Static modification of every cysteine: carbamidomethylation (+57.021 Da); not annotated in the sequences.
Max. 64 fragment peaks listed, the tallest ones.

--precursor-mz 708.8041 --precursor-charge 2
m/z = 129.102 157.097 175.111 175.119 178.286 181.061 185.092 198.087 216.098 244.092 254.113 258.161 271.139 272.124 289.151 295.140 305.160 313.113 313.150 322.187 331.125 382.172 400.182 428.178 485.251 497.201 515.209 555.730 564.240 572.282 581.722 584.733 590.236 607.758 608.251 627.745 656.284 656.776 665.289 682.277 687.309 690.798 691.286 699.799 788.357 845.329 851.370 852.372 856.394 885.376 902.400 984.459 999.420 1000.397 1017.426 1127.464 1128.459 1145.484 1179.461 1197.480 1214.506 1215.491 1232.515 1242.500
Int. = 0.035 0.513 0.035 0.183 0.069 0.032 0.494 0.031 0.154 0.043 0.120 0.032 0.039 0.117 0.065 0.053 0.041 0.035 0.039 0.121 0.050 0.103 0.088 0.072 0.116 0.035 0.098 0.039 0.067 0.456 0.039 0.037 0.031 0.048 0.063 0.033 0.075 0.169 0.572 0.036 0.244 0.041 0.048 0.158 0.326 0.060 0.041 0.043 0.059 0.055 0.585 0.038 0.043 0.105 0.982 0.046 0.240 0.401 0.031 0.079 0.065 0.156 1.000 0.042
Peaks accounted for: a2 at 157.097 | y1 at 175.119 | b2 at 185.092 | int SQ-18 at 198.087 | int SQ at 216.098 | int QD at 244.092 | b3-18 at 254.113 | b3 at 272.124 | int PSQ-18 at 295.140 | y2-17 at 305.160 | int SQD-18 at 313.113 | int PSQ at 313.150 | y2 at 322.187 | int SQD at 331.125 | b4-18 at 382.172 | b4 at 400.182 | int PSQD at 428.178 | y3 at 485.251 | b5-18 at 497.201 | b5 at 515.209 | y9-18^2 at 564.240 | y4 at 572.282 | y10-18^2 at 607.758 | y10-17^2 at 608.251 | y11-18^2 at 656.284 | y11-17^2 at 656.776 | y11^2 at 665.289 | y5 at 687.309 | p-18^2 at 699.799 | y6 at 788.357 | b8 at 845.329 | y7-17 at 885.376 | y7 at 902.400 | y8-18 at 999.420 | y8-17 at 1000.397 | y8 at 1017.426 | y9-17 at 1128.459 | y9 at 1145.484 | y10-18 at 1214.506 | y10-17 at 1215.491 | y10 at 1232.515 | b11 at 1242.500
Peptide: SPSQDNTDSYFR (firm)
Modifications: none
Chemical formula: C59H85N17O24
Explained intensity: 90%
Backbone bonds with an ion: 11 of 11
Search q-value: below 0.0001
Source protein: Ras GTPase-activating protein nGAP (RASAL2, Q9UJF2)
Position in protein: 663-674

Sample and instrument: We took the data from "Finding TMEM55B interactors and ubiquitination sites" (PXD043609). The sample is from Homo sapiens. Recorded for this sample: strain: U2OS; material: cells; genotype: overexpression of TMEM55B-GFP; extract: GFP immunoprecipitation, gel bands. The protease here was trypsin. Data were collected with HCD fragmentation on Orbitrap Fusion Lumos.